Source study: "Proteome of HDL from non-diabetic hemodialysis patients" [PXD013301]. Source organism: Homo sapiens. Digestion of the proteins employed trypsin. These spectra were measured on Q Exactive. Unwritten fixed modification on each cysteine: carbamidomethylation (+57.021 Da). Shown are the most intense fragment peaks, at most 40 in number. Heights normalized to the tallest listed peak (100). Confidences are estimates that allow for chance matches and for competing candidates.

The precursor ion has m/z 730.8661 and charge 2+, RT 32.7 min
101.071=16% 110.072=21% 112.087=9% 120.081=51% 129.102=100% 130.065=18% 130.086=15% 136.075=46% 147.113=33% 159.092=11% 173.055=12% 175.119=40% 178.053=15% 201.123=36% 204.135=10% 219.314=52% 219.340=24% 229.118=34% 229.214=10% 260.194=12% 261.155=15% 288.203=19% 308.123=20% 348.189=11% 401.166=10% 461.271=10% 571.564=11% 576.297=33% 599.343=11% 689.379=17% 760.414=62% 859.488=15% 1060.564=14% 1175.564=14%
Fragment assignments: {"147.113": "y1", "261.155": "y2", "348.189": "y3", "461.271": "y4", "576.297": "y5", "689.379": "y6", "760.414": "y7", "859.488": "y8", "1060.564": "y10", "173.055": "b2", "401.166": "b4", "129.102": "y1-H2O", "130.086": "y1-NH3"}
Call: GDIDSNVAIDLSNK (prob. 99%)
Modifications: none
Chemical formula: C60H101N17O25
Monoisotopic mass: 1459.7155 Da
Error: +1.5 ppm
Intensity explained: 42%
Backbone bonds with an ion: 10 of 13
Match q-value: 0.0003
Organism: Homo sapiens
Measured neutral mass: 1459.718 Da